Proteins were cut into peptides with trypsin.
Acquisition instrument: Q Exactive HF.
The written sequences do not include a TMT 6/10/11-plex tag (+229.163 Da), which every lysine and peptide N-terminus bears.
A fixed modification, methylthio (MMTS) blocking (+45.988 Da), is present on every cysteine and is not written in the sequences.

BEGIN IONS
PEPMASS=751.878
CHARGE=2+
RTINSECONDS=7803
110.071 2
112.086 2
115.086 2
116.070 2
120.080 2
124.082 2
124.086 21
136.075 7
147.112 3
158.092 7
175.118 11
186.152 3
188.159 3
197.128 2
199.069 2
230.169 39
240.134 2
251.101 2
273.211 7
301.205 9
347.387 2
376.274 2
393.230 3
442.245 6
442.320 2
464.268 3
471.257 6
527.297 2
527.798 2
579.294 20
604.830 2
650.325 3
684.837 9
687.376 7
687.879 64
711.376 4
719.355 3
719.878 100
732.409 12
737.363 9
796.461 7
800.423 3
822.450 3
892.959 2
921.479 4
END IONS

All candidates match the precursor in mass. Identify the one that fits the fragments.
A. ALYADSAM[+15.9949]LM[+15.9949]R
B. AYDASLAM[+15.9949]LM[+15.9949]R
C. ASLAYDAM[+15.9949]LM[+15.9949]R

Choice B (AYDASLAM[+15.9949]LM[+15.9949]R).

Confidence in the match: very high
Annotation: y1 175.118; b1 301.205; b2 464.268; b3 579.294; b4 650.325; b5 737.363; b7 921.479; y1-NH3 158.092; b5-H2O 719.355; a1 273.211; prec-CH4SO++ 719.878; Imm-R-NH3 112.086; Imm-Y 136.075; tag ion 230.169